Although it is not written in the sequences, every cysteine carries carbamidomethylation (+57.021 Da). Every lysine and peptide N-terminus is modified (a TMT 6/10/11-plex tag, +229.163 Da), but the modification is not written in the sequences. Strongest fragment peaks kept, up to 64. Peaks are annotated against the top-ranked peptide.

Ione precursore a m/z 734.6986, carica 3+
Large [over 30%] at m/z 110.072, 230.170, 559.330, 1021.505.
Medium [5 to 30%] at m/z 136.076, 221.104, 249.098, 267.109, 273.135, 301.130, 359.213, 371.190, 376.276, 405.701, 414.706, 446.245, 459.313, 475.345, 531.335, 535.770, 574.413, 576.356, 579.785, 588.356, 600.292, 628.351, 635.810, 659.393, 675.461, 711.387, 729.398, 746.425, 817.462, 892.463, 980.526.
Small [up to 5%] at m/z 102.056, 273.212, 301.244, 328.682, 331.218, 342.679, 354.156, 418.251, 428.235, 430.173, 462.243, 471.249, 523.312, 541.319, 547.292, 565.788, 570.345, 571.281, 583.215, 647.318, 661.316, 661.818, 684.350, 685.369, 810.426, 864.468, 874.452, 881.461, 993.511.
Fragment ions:
376.276  y1 +K
523.312  y2 +M[Oxidation]
810.426  y5 +SAE
881.461  y6 +A
359.213  b1 +E
446.245  b2 +S
559.330  b3 +L
628.351  b4 +S[Dehydrated]
729.398  b5 +T
892.463  b6 +Y
1021.505  b7 +E
579.785  b8++ +H
661.316  b9++ +Y
459.313  y2-CH4SO
588.356  y3-CH4SO
659.393  y4-CH4SO
746.425  y5-CH4SO
817.462  y6-CH4SO
980.526  y7-CH4SO
428.235  b2-H2O
541.319  b3-H2O
711.387  b5-H2O
874.452  b6-H2O
331.218  a1
418.251  a2
531.335  a3
864.468  a6
993.511  a7
249.098  internal-EH-H2O
267.109  internal-EH
273.135  internal-HY-CO
301.130  internal-HY
371.190  internal-SLS[Dehydrated]T
430.173  internal-YEH
102.056  immonium E
110.072  immonium H
136.076  immonium Y
230.170  tag ion
661.818  b9++ isotope
Proposed peptide: ESLS[Dehydrated]TYEHYASAEM[Oxidation]K [weak, 55%]; else ESLST[Dehydrated]YEHYASAEM[Oxidation]K [very weak, 30%]
These differ only in where the modification sits.
Organism: Mus musculus; Measured neutral mass: 2201.074 Da

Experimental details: The sample originates from Mus musculus. Sample details: strain: C57BL/6 background; material: tibialis anterior muscle; health: mixed: healthy and Duchenne muscular dystrophy models; time: 16 weeks of age; multiplexed genotypes: wild type, mdx, mdx52 (3 mice each); fraction: IEF fraction 62. Digestion: trypsin. The peptide ions were fragmented by HCD; the mass spectrometer was Q Exactive.